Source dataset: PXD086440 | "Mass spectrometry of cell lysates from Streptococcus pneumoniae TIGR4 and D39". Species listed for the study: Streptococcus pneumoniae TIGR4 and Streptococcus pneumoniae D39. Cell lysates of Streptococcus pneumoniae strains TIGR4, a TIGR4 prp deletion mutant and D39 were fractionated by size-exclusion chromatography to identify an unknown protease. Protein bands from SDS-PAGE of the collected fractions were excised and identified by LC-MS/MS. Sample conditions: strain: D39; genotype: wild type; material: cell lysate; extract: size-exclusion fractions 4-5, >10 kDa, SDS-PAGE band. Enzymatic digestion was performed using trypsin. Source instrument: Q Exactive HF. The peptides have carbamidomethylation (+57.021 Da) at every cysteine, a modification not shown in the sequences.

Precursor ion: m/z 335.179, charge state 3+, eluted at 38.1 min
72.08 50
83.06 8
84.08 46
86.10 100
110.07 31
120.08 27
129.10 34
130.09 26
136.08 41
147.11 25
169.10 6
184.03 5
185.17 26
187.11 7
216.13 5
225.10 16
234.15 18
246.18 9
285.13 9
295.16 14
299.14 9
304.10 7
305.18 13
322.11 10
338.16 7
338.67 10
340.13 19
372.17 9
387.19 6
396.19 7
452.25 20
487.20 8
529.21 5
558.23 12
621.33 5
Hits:
1. LVDSHFASK [99%]
Modifications: none | Molecular formula: C45H70N12O14 | Intensity explained: 76% | Bonds covered: 7 of 8 | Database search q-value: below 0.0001 | Protein's organism: Streptococcus pneumoniae | Measured neutral mass: 1002.515 Da
Peaks accounted for: 72.08 is imm. V, 84.08 is imm. K-NH3, 86.10 is imm. L/I, 110.07 is imm. H, 129.10 is y1-H2O, 130.09 is y1-NH3, 147.11 is y1, 185.17 is a2, 216.13 is y2-H2O, 225.10 is SH internal, 234.15 is y2, 285.13 is HF internal, 295.16 is y5^2+, 305.18 is y3, 322.11 is DSH-H2O internal, 338.67 is y6^2+, 340.13 is DSH internal, 372.17 is SHF internal, 387.19 is y7-H2O^2+, 396.19 is y7^2+, 452.25 is y4